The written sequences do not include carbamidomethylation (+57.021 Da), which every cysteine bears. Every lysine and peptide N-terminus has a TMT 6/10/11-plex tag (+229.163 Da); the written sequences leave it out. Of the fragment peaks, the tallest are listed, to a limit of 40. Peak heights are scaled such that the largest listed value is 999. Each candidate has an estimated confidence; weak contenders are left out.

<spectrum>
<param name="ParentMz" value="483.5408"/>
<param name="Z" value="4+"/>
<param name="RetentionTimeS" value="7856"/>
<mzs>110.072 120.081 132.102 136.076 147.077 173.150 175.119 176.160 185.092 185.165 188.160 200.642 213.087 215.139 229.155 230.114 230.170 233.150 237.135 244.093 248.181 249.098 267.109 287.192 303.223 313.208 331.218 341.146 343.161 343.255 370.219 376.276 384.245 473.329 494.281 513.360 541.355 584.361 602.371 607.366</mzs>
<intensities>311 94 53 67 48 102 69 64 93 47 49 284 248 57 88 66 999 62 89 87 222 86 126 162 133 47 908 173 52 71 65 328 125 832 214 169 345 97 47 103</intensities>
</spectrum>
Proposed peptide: TPLPDQVLVHEPK
Estimated confidence: confident
PTMs: only the fixed ones
Cleavages seen: 6 of 12
Organism: Emiliania huxleyi
Measured neutral mass: 1930.134 Da
Residues whose order the peaks leave open: P2-L3, P4-V9
What each peak is: Imm-H at 110.072; internal PD-CO at 185.092; internal PD at 213.087; whole tag at 230.170; internal VH at 237.135; internal DQ at 244.093; internal HE-H2O at 249.098; internal HE at 267.109; a1 at 303.223; b1 at 331.218; internal PDQ at 341.146; internal DQV at 343.161; y4²⁺ at 370.219; y1 at 376.276; y2 at 473.329; a3 at 513.360; b3 at 541.355; y3-H2O at 584.361; y3 at 602.371

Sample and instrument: Species sampled: Emiliania huxleyi. The proteins had been digested by trypsin. Acquired on Q Exactive HF with HCD.